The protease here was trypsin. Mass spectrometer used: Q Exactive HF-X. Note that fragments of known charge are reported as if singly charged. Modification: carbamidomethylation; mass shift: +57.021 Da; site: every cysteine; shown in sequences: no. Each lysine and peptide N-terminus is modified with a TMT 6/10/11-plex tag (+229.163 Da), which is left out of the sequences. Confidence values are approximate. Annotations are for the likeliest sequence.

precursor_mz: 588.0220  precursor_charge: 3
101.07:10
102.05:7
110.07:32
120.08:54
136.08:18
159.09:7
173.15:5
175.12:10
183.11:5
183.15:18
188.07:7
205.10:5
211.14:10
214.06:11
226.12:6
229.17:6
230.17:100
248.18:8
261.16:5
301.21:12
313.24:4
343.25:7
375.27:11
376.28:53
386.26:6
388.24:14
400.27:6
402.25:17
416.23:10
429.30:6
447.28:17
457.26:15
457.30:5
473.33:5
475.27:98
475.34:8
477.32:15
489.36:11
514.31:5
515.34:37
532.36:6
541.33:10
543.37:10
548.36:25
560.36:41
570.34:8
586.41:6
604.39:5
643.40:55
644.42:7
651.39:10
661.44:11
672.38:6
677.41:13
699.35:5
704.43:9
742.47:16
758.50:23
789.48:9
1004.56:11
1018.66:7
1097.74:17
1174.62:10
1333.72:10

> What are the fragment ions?
* 101.07 = Imm-Q
* 102.05 = y1-H2O
* 120.08 = Imm-F
* 230.17 = intact tag
* 402.25 = b2
* 477.32 = y2
* 515.34 = b3
* 548.36 = y3
* 643.40 = b4
* 644.42 = y4-NH3
* 661.44 = y4
* 742.47 = b5
* 758.50 = y5
* 1004.56 = b7

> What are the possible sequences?
- TALQVFDPLAKT, 98%